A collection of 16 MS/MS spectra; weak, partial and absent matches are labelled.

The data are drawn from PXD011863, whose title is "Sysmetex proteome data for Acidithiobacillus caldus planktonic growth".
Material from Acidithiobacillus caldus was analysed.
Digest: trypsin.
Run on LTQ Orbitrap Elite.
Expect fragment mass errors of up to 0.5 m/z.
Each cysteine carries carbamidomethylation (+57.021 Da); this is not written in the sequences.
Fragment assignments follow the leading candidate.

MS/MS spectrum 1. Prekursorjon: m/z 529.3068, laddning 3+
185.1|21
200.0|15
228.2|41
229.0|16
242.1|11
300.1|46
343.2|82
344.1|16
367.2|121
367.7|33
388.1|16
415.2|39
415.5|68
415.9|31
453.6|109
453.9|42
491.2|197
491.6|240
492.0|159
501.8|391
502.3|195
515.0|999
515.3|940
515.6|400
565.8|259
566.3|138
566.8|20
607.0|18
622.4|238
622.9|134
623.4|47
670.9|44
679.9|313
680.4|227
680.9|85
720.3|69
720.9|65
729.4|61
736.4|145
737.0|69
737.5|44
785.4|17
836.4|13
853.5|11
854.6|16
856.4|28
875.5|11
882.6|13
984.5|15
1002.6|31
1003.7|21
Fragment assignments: 367.2 (y6^2), 1002.6 (y9 +PGD), 501.8 (y9^2), 565.8 (y10^2 +K), 622.4 (y11^2 +L), 679.9 (y12^2 +D), 736.4 (y13^2 +L), 491.6 (y13^3), 228.2 (b2 +(+43.01)-AL), 343.2 (b3 +D), 853.5 (b8), 415.9 (y7-H2O^2), 670.9 (y12-H2O^2), 453.6 (y8^2 or y12^3), 1003.7 (y9 13C)
First choice: (+43.01)-ALDLKPGDRVLFAK - probable, 85% or other - outside chance, 15%
Chemical formula: C72H120N20O20; Precursor error: -0.1 ppm

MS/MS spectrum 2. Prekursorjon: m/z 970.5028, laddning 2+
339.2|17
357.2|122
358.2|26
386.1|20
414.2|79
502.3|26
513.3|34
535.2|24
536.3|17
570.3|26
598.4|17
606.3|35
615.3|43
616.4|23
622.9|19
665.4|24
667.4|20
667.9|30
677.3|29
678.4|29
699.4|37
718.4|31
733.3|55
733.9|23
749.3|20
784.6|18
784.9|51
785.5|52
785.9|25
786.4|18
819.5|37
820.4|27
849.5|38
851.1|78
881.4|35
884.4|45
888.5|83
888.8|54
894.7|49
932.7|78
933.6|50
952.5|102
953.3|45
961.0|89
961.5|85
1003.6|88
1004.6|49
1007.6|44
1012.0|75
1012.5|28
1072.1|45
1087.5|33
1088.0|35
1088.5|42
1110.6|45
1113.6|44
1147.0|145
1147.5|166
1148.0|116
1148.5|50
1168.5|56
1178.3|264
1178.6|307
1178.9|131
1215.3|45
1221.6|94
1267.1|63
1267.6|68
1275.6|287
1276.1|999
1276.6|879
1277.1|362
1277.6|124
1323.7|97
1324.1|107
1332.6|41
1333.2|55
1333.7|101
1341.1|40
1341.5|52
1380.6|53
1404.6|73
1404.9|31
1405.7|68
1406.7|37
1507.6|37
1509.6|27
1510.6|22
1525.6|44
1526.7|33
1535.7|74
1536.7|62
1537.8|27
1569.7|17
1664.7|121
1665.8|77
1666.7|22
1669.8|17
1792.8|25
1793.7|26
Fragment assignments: 535.2 (y4), 606.3 (y5 +A), 677.3 (y6 +A), 849.5 (y8 +TA), 1007.6 (y10 +AS), 1267.6 (y12 +FL), 1669.8 (y16), 819.5 (b7), 932.7 (b8 +L), 1003.6 (b9 +A), 1333.7 (b13), 1404.6 (b14 +A), 1535.7 (b15 +M), 1664.7 (b16 +E), 1792.8 (b17 +Q), 386.1 (y3-H2O), 339.2 (a3), 961.0 (precursor-H2O^2), 933.6 (b8 13C), 1004.6 (b9 13C), 1536.7 (b15 13C), 1665.8 (b16 13C), 1793.7 (b17 13C)
First choice: RLPSAFFLASTAAAMEQK isolated at M+1 - uncertain, 50% or other - uncertain, 50%

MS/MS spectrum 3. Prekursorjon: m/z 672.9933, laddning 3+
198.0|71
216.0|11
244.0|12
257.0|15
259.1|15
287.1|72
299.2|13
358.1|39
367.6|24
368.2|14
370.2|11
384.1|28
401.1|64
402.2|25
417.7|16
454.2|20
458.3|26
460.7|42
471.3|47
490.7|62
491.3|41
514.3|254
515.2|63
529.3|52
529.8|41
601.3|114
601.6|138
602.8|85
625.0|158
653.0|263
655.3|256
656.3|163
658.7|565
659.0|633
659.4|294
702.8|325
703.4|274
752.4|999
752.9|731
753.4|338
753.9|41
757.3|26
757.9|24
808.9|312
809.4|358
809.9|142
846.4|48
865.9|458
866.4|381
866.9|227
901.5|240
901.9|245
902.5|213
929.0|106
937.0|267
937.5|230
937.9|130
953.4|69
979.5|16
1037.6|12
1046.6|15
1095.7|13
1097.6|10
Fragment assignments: 367.6 (y6^2), 460.7 (y8^2 +GE), 529.3 (y9^2 +H), 702.8 (y12^2 +EAF), 752.4 (y13^2 +V), 808.9 (y14^2 +L), 865.9 (y15^2 +N), 901.9 (y16^2 +A), 601.6 (y16^3), 937.0 (y17^2 +A), 625.0 (y17^3), 287.1 (b3 +(+43.01)-TAA), 401.1 (b4 +N), 514.3 (b5 +L), 1097.6 (b10), 846.4 (y7-NH3), 198.0 (b2-H2O), 384.1 (b4-NH3), 515.2 (b5 13C)
First choice: (+43.01)-TAANLVEAFHGESMANRR - probable, 85% or other - outside chance, 15%
Chemical formula: C83H133N29O28S; Precursor error: -0.7 ppm

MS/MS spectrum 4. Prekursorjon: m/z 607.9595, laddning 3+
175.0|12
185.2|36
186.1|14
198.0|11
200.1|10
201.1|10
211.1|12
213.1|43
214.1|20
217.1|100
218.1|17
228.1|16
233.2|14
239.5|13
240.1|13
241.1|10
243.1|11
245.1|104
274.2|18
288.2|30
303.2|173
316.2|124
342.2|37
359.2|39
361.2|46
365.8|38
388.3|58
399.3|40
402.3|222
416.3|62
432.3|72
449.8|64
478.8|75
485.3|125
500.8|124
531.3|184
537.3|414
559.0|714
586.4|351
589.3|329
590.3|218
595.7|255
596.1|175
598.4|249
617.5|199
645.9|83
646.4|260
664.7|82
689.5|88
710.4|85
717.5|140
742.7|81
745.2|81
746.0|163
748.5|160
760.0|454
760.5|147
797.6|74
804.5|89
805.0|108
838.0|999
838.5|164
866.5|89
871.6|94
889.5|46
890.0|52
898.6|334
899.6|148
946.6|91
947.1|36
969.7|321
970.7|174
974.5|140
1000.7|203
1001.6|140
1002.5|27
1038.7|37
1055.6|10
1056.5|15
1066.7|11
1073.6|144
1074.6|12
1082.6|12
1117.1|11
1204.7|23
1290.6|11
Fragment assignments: 303.2 (y3 +RGA), 402.3 (y4 +V), 617.5 (y6 +SQ), 748.5 (y7 +M), 974.5 (b9), 1073.6 (b10 +V), 537.3 (b10^2), 1204.7 (b11 +M), 646.4 (b12^2 +S), 710.4 (b13^2 +Q), 760.0 (b14^2 +V), 838.0 (b15^2 +R), 866.5 (b16^2 +G), 478.8 (b9-H2O^2), 1074.6 (b10 13C)
First choice: QQGPDFATEVMSQVRGA isolated at M+1 - probable, 90%
Chemical formula: C76H121N23O27S

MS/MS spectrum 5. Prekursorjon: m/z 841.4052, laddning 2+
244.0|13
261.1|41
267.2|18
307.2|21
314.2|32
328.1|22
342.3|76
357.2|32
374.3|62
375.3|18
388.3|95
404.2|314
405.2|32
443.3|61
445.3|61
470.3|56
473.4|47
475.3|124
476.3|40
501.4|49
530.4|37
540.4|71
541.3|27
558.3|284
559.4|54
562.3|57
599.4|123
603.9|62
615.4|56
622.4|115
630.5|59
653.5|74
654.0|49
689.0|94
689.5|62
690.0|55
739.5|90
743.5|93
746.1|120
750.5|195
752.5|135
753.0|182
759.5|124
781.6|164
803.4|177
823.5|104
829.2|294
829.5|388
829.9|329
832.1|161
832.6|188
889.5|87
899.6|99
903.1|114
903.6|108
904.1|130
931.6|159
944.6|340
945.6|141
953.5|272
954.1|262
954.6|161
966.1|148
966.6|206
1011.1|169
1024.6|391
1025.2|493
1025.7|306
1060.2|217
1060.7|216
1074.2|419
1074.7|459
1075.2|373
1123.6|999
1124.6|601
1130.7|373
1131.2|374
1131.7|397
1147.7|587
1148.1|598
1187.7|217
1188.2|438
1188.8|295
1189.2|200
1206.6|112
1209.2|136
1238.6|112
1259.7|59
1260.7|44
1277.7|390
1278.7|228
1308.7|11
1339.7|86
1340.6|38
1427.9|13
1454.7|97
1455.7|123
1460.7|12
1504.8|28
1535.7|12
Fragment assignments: 307.2 (y2 +CK), 404.2 (y3 +P), 475.3 (y4 +A), 622.4 (y5 +F), 750.5 (y7 +GA), 1123.6 (y10 +PEF), 562.3 (y10^2), 1238.6 (y11 +D), 1339.7 (y12 +T), 1454.7 (y13 +D), 342.3 (b3 +ILD), 443.3 (b4 +T), 558.3 (b5 +D), 931.6 (b8 +PEF), 1206.6 (b11 +GAF), 1277.7 (b12 +A), 540.4 (b5-H2O), 1188.8 (b11-H2O), 1259.7 (b12-H2O), 314.2 (a3), 530.4 (a5), 832.1 (precursor-H2O^2), 405.2 (y3 13C), 476.3 (y4 13C), 541.3 (b5-H2O 13C), 559.4 (b5 13C), 1124.6 (y10 13C), 1260.7 (b12-H2O 13C), 1278.7 (b12 13C), 1340.6 (y12 13C)
First choice: ILDTDPEFGAFAPCK isolated at M+1 - secure, 99%
Chemical formula: C76H113N17O24S

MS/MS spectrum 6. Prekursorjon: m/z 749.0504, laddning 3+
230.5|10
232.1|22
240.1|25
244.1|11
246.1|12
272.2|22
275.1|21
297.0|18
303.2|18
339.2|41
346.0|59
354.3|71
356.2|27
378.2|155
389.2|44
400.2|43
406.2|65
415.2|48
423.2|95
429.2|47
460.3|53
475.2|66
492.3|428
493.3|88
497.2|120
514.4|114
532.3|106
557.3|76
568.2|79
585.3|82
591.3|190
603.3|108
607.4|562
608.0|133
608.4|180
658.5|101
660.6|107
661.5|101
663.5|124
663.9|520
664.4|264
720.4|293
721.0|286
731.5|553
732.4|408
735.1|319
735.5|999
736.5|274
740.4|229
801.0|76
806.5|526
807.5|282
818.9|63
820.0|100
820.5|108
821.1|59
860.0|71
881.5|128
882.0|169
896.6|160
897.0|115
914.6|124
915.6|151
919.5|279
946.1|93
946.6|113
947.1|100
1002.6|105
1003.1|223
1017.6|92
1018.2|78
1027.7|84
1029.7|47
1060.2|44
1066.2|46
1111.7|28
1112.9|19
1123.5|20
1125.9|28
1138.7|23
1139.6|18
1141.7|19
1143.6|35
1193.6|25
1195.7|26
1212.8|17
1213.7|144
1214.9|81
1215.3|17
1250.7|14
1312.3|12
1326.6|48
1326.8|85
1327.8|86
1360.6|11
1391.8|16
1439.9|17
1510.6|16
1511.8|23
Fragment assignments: 232.1 (y2 +GR), 492.3 (y4 +PY), 607.4 (y5 +D), 735.5 (y6 +Q), 806.5 (y7 +A), 919.5 (y8 +L), 460.3 (y8^2), 415.2 (b4), 914.6 (b9), 1027.7 (b10 +L), 514.4 (b10^2), 1213.7 (b12 +DA), 1326.8 (b13 +I), 663.9 (b13^2), 1439.9 (b14 +L), 720.4 (b14^2), 820.0 (b16^2 +AQ), 378.2 (y3-NH3), 475.2 (y4-NH3), 896.6 (b9-H2O), 1195.7 (b12-H2O), 493.3 (y4 13C), 736.5 (y6 13C), 807.5 (y7 13C), 1214.9 (b12 13C), 1327.8 (b13 13C)
First choice: VADQ(+0.98)ISDAILDAILAQDPYGR - probable, 90%
Chemical formula: C98H157N25O35; Precursor error: +0.9 ppm

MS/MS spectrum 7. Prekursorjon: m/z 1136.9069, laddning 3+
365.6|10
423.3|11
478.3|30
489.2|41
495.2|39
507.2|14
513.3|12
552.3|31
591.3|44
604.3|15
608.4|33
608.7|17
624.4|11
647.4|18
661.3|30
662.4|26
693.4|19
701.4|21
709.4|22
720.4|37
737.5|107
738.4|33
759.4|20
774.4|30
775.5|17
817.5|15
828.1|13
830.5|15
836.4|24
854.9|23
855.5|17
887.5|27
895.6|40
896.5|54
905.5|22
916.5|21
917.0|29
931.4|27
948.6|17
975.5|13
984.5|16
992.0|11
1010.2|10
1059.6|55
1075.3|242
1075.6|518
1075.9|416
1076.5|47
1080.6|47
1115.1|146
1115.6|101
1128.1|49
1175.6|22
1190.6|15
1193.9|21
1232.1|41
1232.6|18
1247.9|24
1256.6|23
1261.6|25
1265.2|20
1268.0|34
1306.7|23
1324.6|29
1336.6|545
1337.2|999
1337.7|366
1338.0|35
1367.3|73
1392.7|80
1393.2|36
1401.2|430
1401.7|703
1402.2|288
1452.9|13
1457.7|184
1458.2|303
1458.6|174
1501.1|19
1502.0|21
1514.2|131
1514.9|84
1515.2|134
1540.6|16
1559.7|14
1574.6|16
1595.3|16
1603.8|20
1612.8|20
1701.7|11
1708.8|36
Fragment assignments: 489.2 (y4), 661.3 (y6 +GD), 774.4 (y7 +I), 887.5 (y8 +I), 1059.6 (y10 +GD), 1708.8 (y15), 854.9 (y15^2), 905.5 (y16^2 +T), 1336.6 (y24^2), 1401.2 (y25^2 +E), 1458.2 (y26^2 +L), 1514.2 (y27^2 +L), 495.2 (b5), 608.4 (b6 +L), 737.5 (b7 +E), 1175.6 (b21^2), 1261.6 (b23^2 +GD), 478.3 (b5-NH3), 591.3 (b6-NH3), 720.4 (b7-NH3), 738.4 (b7 13C), 775.5 (y7 13C)
First choice: ANPVLLEPIFGVEVVTPEEYMGDIIGDINSR with a sodium ion in place of a proton (+21.982 Da); the site is not settled - probable, 90%

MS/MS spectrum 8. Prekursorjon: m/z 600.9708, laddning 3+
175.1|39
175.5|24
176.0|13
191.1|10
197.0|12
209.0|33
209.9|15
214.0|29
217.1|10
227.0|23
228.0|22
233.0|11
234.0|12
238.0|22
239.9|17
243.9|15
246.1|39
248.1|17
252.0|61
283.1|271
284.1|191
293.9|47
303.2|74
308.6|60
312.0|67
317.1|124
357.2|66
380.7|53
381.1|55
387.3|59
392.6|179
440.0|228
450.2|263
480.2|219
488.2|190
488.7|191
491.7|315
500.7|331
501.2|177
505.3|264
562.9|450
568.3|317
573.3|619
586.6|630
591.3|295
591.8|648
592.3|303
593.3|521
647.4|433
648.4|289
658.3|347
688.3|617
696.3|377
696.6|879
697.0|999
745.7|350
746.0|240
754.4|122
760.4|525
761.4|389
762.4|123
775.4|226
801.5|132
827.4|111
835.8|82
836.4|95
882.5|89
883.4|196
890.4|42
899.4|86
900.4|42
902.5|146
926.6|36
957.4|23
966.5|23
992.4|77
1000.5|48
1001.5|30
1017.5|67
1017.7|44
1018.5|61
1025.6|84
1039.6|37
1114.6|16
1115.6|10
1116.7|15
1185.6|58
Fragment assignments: 175.1 (y1 +R), 573.3 (y5), 688.3 (y6 +D), 801.5 (y7 +L), 902.5 (y8 +T), 1017.5 (y9 +D), 1185.6 (y11 +PA), 593.3 (y11^2), 775.4 (y14^2 +NLH), 562.9 (y15^3 +H), 252.0 (b2 +(+43.01)-AH), 308.6 (b5^2 +NLH), 357.2 (b6^2 +P), 392.6 (b7^2 +A), 899.4 (b8 +D), 450.2 (b8^2), 1000.5 (b9 +T), 500.7 (b9^2), 658.3 (b12^2 +LDS), 505.3 (b14^3 +PT), 696.3 (b6-NH3), 491.7 (b9-H2O^2), 900.4 (b8 13C), 1001.5 (b9 13C)
First choice: (+43.01)-AHNLHPADTLDSPTIR - favoured, 75% or other - outside chance, 25%

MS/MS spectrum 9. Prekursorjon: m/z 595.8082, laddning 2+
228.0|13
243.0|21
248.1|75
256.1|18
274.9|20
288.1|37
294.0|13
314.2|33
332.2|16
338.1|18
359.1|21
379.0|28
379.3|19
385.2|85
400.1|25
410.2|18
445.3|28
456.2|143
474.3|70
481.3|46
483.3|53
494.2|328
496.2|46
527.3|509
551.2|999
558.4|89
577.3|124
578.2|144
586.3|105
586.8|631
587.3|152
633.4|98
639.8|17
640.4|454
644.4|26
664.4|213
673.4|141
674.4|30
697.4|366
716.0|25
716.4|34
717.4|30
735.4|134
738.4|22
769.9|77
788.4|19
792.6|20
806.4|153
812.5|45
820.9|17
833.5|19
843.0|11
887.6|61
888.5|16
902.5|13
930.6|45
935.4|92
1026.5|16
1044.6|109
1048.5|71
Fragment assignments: 248.1 (y2 +TK), 379.0 (y3 +M), 494.2 (y4 +D), 551.2 (y5 +G), 664.4 (y6 +L), 735.4 (y7 +A), 806.4 (y8 +A), 935.4 (y9 +E), 1048.5 (y10 +L), 256.1 (b2 +(+43.01)-VL), 385.2 (b3 +E), 456.2 (b4 +A), 527.3 (b5 +A), 640.4 (b6 +L), 697.4 (b7 +G), 812.5 (b8 +D), 1044.6 (b10 +MT), 788.4 (y8-H2O), 1026.5 (b10-H2O), 586.8 (precursor-H2O^2)
First choice: (+43.01)-VLEAALGDMTK - probable, 90%
Chemical formula: C50H87N13O18S; Precursor error: +0.5 ppm

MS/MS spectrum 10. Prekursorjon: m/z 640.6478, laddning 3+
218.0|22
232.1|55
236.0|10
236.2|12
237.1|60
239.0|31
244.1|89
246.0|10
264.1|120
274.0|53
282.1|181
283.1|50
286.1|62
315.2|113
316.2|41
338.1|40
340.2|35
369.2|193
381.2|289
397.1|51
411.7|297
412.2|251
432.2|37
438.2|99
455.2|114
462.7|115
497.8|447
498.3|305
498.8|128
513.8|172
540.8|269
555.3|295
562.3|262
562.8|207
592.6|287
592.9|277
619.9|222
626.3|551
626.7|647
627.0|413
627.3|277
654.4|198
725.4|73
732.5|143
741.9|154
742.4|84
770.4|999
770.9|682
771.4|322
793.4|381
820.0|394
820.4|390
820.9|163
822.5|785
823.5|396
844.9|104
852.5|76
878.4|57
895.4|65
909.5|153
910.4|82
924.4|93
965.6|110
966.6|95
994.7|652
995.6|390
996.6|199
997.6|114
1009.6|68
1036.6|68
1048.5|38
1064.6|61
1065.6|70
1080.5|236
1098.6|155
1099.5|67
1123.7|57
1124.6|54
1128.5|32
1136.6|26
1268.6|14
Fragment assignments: 232.1 (y2 +GR), 369.2 (y3 +H), 555.3 (y4 +W), 654.4 (y5 +V), 725.4 (y6 +A), 822.5 (y7 +P), 411.7 (y7^2), 909.5 (y8 +S), 455.2 (y8^2), 741.9 (y14^2), 770.4 (y15^2 +G), 820.0 (y16^2 +V), 592.9 (y17^3 +H), 282.1 (b2 +(+43.01)-TH), 381.2 (b3 +V), 438.2 (b4 +G), 340.2 (b7^2 +GIA), 793.4 (b8 +N), 397.1 (b8^2), 924.4 (b9 +M), 462.7 (b9^2), 1098.6 (b11 +SS), 844.9 (b16^2), 264.1 (b2-H2O), 1080.5 (b11-H2O), 540.8 (b11-H2O^2), 823.5 (y7 13C), 910.4 (y8 13C), 1099.5 (b11 13C)
First choice: (+43.01)-THVGGIANMSSPAVWHGR - probable, 85% or other - outside chance, 15%
Chemical formula: C82H126N28O24S; Precursor error: -0.2 ppm

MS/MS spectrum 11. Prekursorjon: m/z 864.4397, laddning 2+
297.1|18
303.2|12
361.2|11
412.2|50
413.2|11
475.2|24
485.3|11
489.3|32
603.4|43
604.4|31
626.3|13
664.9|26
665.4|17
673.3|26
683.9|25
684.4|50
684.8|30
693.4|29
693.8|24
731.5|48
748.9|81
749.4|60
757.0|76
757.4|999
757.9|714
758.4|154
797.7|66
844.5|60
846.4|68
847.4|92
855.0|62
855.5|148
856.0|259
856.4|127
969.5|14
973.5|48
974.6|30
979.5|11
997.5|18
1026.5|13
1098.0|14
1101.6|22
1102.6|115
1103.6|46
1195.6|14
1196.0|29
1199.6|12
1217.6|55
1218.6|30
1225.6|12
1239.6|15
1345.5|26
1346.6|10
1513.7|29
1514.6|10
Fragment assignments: 303.2 (y2 +RK), 489.3 (y3 +W), 603.4 (y4 +N), 731.5 (y5 +Q), 844.5 (y6 +L), 973.5 (y7 +E), 1102.6 (y8 +Q(+0.98)), 1217.6 (y9 +D), 673.3 (y10^2 +Q), 1513.7 (y12 +PA), 757.4 (y12^2), 626.3 (b6), 997.5 (b9 +Q(+0.98)EL), 1199.6 (y9-H2O), 979.5 (b9-H2O), 855.5 (precursor-H2O^2), 974.6 (y7 13C), 1103.6 (y8 13C), 1218.6 (y9 13C), 1514.6 (y12 13C)
First choice: LTPAQDQ(+0.98)ELQNWRK - secure, 98%
Chemical formula: C75H118N22O25; Precursor error: +0.6 ppm

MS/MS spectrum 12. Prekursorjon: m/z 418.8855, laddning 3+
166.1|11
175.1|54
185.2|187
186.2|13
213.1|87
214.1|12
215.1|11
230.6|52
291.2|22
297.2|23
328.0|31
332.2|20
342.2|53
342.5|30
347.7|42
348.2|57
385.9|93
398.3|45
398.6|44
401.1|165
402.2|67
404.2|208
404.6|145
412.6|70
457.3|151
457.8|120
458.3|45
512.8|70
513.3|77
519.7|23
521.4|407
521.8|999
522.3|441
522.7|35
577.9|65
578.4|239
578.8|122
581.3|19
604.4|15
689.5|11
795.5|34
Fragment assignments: 175.1 (y1 +R), 230.6 (y3^2 +ER), 457.3 (y7^2), 521.8 (y8^2 +Q(+0.98)), 578.4 (y9^2 +L), 385.9 (y9^3), 213.1 (b2 +VL), 342.2 (b3 +Q(+0.98)), 795.5 (b7), 398.3 (b7^2), 332.2 (b6-H2O^2), 185.2 (a2)
First choice: VLQ(+0.98)MHANERR - uncertain, 60% or VLQMHAN(+0.98)ERR - outside chance, 30%
Localization is not certain.

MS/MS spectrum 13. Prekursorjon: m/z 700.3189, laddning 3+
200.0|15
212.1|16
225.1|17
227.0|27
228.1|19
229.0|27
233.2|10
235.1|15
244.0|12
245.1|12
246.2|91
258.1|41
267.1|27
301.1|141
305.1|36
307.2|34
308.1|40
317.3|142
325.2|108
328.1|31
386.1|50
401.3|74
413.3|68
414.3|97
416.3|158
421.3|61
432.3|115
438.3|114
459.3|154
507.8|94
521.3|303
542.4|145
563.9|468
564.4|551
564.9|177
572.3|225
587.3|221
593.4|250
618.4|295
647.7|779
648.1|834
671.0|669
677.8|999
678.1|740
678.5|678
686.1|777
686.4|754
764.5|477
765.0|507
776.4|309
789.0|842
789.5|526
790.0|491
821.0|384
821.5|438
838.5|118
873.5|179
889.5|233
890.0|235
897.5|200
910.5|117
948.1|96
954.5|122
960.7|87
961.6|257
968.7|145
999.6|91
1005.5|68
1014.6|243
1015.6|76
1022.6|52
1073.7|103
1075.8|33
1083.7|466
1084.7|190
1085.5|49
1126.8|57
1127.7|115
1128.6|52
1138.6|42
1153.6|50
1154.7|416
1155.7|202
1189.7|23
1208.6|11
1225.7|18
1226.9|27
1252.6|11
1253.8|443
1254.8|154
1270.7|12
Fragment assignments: 776.4 (y7), 1014.6 (y9 +TH), 507.8 (y9^2), 1127.7 (y10 +I), 564.4 (y10^2), 764.5 (y14^2), 821.0 (y15^2 +L), 889.5 (y16^2 +H), 648.1 (y17^3 +Y), 459.3 (b3 +(+43.01)-DYH), 572.3 (b4 +L), 873.5 (b7 +VDS), 948.1 (b16^2), 1005.5 (b17^2 +D), 954.5 (b8-H2O), 671.0 (b17^3 or b5), 1015.6 (y9 13C), 1128.6 (y10 13C)
First choice: (+43.01)-DYHLVDSVITHRGDNEDA - favoured, 80% or other - outside chance, 20%

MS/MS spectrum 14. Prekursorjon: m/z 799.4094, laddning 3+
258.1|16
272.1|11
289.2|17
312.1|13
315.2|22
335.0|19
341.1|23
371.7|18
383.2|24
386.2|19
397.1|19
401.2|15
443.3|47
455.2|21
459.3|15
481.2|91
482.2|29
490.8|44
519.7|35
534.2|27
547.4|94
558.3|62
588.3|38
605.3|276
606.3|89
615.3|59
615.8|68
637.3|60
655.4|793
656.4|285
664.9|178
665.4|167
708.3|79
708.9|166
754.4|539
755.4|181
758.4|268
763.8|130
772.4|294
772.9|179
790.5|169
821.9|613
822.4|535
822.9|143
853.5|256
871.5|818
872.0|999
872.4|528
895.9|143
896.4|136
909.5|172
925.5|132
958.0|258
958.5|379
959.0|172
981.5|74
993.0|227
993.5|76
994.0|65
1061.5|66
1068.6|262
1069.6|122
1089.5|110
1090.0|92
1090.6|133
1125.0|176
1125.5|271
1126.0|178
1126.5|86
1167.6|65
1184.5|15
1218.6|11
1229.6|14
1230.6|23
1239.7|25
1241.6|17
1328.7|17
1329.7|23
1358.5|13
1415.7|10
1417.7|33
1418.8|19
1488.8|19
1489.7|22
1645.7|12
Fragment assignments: 443.3 (y5), 558.3 (y6 +N(+0.98)), 655.4 (y7 +P), 754.4 (y8 +V), 853.5 (y9 +V), 981.5 (y10 +Q), 1068.6 (y11 +S), 1167.6 (y12 +V), 1229.6 (b11), 615.3 (b11^2), 1328.7 (b12 +V), 664.9 (b12^2), 1415.7 (b13 +S), 708.3 (b13^2), 772.4 (b14^2 +Q), 821.9 (b15^2 +V), 871.5 (b16^2 +V), 1090.0 (b21^2), 1125.5 (b22^2 +A), 637.3 (y7-H2O), 763.8 (b14-NH3^2 or b14-H2O^2), 656.4 (y7 13C), 755.4 (y8 13C), 1069.6 (y11 13C)
First choice: SFHMKEPMGALVSQVVPN(+0.98)GPAAK - secure, 98%
Chemical formula: C106H170N28O31S2; Precursor error: +1.5 ppm

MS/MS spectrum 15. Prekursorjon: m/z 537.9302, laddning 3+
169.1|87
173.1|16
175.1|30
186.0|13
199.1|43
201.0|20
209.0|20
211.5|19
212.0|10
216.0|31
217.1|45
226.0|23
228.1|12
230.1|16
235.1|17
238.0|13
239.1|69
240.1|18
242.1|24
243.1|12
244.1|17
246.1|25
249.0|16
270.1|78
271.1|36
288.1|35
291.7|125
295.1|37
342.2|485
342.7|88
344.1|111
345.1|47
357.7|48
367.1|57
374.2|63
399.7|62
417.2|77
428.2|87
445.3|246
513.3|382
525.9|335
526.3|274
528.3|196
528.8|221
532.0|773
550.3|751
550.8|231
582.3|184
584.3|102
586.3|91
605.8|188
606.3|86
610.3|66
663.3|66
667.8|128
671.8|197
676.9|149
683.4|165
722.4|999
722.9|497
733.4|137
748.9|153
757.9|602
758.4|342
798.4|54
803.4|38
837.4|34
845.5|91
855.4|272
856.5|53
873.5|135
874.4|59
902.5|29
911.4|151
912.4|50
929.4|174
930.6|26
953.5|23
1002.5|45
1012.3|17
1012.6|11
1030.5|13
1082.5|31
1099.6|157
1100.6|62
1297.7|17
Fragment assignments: 374.2 (y3 +NLK), 445.3 (y4 +A), 582.3 (y5 +H), 291.7 (y5^2), 683.4 (y6 +T), 342.2 (y6^2), 798.4 (y7 +D), 399.7 (y7^2), 855.4 (y8 +G), 428.2 (y8^2), 1002.5 (y9 +F), 1099.6 (y10 +P), 550.3 (y10^2), 671.8 (y12^2 +NE), 722.4 (y13^2 +T), 757.9 (y14^2 +A), 169.1 (b2 +PA), 270.1 (b3 +T), 513.3 (b5 +NE), 610.3 (b6 +P), 929.4 (b9 +FGD), 1030.5 (b10 +T), 584.3 (b11^2 +H), 676.9 (b13^2 +AN), 733.4 (b14^2 +L), 837.4 (y8-H2O), 605.8 (y11-H2O^2), 748.9 (y14-H2O^2), 367.1 (b4-NH3), 911.4 (b9-H2O), 667.8 (b13-H2O^2), 532.0 (precursor-H2O^3), 856.5 (y8 13C), 930.6 (b9 13C), 1100.6 (y10 13C)
First choice: PATNEPFGDTHANLK - secure, 99%
Chemical formula: C70H106N20O24; Precursor error: -0.1 ppm

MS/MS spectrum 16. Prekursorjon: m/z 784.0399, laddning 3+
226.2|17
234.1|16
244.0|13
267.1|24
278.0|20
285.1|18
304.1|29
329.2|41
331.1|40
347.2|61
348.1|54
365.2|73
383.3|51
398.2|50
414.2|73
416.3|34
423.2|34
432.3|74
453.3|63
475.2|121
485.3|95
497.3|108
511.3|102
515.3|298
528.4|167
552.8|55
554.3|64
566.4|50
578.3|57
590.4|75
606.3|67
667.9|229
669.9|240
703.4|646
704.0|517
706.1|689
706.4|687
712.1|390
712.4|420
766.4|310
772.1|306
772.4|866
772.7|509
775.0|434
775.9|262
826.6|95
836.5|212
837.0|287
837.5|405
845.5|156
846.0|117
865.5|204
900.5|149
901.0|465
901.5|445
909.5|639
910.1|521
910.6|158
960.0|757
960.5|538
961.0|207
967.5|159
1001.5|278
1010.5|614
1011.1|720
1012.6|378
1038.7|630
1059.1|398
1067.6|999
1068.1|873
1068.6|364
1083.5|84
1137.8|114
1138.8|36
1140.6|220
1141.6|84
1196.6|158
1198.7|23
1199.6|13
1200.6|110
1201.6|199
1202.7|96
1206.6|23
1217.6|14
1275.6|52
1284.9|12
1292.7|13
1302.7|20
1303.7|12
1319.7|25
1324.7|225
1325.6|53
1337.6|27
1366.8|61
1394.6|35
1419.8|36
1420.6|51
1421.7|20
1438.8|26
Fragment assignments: 475.2 (y4), 590.4 (y5 +D), 865.5 (y7 +FQ), 1012.6 (y8 +F), 1083.5 (y9 +A), 1140.6 (y10 +G), 667.9 (y12^2 +GH), 703.4 (y13^2 +A), 845.5 (y16^2 +QGV), 909.5 (y17^2 +Q), 960.0 (y18^2 +T), 1010.5 (y19^2 +T), 1067.6 (y20^2 +N), 712.4 (y20^3), 331.1 (b3 +SEN), 432.3 (b4 +T), 669.9 (b14^2), 836.5 (y16-H2O^2), 900.5 (y17-H2O^2), 1001.5 (y19-H2O^2), 414.2 (b4-H2O), 528.4 (b11-H2O^2), 1141.6 (y10 13C)
First choice: SENTTQQGVAGHGAFFQDTNLK - secure, 99%
Chemical formula: C100H152N30O36; Precursor error: -0.3 ppm